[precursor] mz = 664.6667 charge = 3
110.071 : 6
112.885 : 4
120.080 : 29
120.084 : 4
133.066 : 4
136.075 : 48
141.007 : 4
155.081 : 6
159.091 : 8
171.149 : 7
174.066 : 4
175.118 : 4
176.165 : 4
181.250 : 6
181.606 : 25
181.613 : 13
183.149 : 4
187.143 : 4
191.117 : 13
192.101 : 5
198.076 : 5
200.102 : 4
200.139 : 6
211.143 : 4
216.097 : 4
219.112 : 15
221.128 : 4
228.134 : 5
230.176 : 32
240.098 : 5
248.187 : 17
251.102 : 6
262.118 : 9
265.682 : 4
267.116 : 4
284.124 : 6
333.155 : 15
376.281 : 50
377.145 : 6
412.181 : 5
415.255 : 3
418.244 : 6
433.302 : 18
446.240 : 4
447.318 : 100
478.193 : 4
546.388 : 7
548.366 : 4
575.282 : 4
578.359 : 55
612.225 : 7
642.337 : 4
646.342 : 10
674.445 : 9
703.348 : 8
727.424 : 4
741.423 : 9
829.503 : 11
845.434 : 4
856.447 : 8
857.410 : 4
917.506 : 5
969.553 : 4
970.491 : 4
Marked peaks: 376.28 [y1], 447.32 [y2], 578.36 [y3], 741.42 [y4], 856.45 [y5], 970.49 [y6], 219.11 [b2], 333.16 [b3], 446.24 [b4], 575.28 [b5], 703.35 [b6], 857.41 [b8-18], 191.12 [a2], 418.24 [a4], 200.10 [int QA], 200.14 [int NI-28], 228.13 [int NI], 262.12 [int FN], 377.15 [int FND], 478.19 [int TFND], 120.08 [imm F], 136.08 [imm Y]
Proposed sequence: AFNIEQATFNDYMAK(+229.16)
Confidence: confident
Molecular formula: C87[13C]4H135N20[15N]O27S
Backbone bonds with an ion: 11 of 14
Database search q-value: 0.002
Taxon: Escherichia coli
Measured neutral mass: 1990.978 Da

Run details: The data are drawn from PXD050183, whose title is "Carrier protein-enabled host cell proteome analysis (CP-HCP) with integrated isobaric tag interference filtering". Sampled organism(s): Escherichia coli. Recorded for this sample: strain: DH5-alpha; material: cell lysate digest; medium: LB broth. Digestion: trypsin. Recorded with HCD fragmentation (instrument: Orbitrap Fusion).